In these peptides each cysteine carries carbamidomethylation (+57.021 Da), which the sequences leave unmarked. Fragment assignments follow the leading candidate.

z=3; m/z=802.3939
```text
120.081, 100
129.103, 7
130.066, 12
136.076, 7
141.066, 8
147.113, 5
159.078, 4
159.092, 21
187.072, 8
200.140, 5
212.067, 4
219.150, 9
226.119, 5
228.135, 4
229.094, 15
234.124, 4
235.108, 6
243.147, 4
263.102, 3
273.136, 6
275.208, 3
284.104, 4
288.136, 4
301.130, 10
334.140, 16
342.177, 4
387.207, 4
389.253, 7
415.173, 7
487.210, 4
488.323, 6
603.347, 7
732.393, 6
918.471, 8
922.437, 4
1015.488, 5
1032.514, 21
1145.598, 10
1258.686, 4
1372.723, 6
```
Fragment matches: immonium F 120.081; y1-H2O+ 129.103; y1+ 147.113; a2+ 159.078; immonium W 159.092; b2+ 187.072; internal NL-CO 200.140; internal NL 228.135; internal NN 229.094; internal DF-CO 235.108; internal NK 243.147; internal DF 263.102; internal NW-CO 273.136; y2+ 275.208; internal NW 301.130; b3+ 334.140; y3+ 389.253; internal NNW 415.173; internal NWW 487.210; y4+ 488.323; y5+ 603.347; y6+ 732.393; y7+ 918.471; y8-NH3+ 1015.488; y8+ 1032.514; y9+ 1145.598; y10+ 1258.686; y11+ 1372.723
Best hit: ADFVNNWWNLINWEDVNKK
Est. probability: 0.99
Mods: none
Mass error: -0.1 ppm
Share of listed intensity explained: 82%

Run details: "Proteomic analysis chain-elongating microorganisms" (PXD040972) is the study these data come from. Sample conditions: organism: Clostridium kluyveri-dominated enrichment culture; material: cell pellet; medium: mineral medium. Cleavage enzyme: trypsin. Run on Q Exactive, fragmented with HCD.